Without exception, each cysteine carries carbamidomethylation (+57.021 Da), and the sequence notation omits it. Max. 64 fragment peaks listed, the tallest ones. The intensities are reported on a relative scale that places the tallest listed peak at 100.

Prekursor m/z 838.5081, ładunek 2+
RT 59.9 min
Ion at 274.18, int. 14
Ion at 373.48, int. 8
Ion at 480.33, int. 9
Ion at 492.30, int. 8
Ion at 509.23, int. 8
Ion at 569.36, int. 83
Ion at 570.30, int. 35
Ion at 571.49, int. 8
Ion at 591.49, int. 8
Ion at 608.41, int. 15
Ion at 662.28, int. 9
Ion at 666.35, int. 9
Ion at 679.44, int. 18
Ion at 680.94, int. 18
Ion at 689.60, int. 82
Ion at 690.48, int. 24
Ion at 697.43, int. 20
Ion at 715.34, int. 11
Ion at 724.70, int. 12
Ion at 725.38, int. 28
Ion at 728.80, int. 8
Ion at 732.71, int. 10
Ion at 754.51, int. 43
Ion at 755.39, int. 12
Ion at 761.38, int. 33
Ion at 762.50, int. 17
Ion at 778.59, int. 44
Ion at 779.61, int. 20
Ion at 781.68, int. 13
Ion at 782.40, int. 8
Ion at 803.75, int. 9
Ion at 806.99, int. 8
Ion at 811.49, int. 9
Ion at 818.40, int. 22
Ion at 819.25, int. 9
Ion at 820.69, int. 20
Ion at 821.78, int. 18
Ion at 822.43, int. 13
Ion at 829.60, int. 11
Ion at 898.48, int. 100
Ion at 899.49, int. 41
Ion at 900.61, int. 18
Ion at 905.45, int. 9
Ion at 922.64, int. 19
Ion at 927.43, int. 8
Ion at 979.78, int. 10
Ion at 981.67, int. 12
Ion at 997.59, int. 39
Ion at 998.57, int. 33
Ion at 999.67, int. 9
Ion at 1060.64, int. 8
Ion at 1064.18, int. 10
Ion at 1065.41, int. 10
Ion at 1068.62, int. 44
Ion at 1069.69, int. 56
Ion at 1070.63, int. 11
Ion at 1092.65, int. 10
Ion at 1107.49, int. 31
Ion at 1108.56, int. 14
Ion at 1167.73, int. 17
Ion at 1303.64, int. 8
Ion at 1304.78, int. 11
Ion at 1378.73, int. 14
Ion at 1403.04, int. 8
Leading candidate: LNAPLVAVGSGQPVVVR
Est. probability: 0.99
Chemical formula: C75H130N22O21
Theoretical neutral mass: 1674.9781 Da
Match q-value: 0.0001
Observed mass: 1675.002 Da
Fragment annotation: {"y9": 898.48, "y5": 569.36, "y14^2": 689.60, "b8": 778.59, "y11": 1068.62, "y7": 754.51, "y9 13C": 899.49, "y10": 997.59, "y5 13C": 570.30, "b12": 1107.49, "b9-NH3": 818.40, "b8 13C": 779.61, "y6": 697.43, "b10": 922.64, "b7": 679.44, "y12": 1167.73, "b6": 608.41, "y2": 274.18, "b12 13C": 1108.56, "y7 13C": 755.39, "prec-H2O^2": 829.60, "b9-NH3 13C": 819.25, "b10-NH3": 905.45, "b5-NH3": 492.30, "b14": 1303.64, "b6-NH3": 591.49, "b5": 509.23}

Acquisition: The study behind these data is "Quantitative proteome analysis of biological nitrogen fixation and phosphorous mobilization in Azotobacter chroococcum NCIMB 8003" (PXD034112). Sample conditions: organism: Azotobacter chroococcum; strain: NCIMB 8003; material: cells. The protease used was trypsin. These are CID spectra acquired on Orbitrap Fusion. Fragments were measured at unit resolution, so match them within 0.5 m/z.